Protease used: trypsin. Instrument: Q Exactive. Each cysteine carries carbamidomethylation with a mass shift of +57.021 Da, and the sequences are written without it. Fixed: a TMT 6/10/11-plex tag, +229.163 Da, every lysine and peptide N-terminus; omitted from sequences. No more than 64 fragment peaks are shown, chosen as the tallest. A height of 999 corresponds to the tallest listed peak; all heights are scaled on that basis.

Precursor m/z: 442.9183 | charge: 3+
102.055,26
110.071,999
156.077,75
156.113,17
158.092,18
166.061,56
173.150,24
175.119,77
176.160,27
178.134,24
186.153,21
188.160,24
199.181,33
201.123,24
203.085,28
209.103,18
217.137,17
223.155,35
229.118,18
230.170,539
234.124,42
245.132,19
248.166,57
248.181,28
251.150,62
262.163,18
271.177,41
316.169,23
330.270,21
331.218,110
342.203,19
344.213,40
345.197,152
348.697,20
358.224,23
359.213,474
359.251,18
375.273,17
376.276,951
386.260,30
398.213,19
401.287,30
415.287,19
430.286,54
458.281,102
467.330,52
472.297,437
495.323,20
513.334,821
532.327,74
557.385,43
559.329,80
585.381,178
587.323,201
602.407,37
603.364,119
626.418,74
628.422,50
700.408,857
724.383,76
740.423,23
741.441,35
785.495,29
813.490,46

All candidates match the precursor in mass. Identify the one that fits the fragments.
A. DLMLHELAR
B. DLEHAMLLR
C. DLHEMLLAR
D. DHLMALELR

The answer is B. Ion types: b and y; matched: 3 for A, 10 for B, 5 for C and 2 for D.

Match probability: 0.99
What each peak is: E immonium at 102.055 | H immonium at 110.071 | y1-NH3 at 158.092 | y1 at 175.119 | whole tag at 230.170 | y2-NH3 at 271.177 | internal-AML at 316.169 | b1 at 345.197 | b5++ at 398.213 | y3 at 401.287 | a2 at 430.286 | b2 at 458.281 | y4 at 532.327 | a3 at 559.329 | b3 at 587.323 | y5 at 603.364 | b4 at 724.383 | y6 at 740.423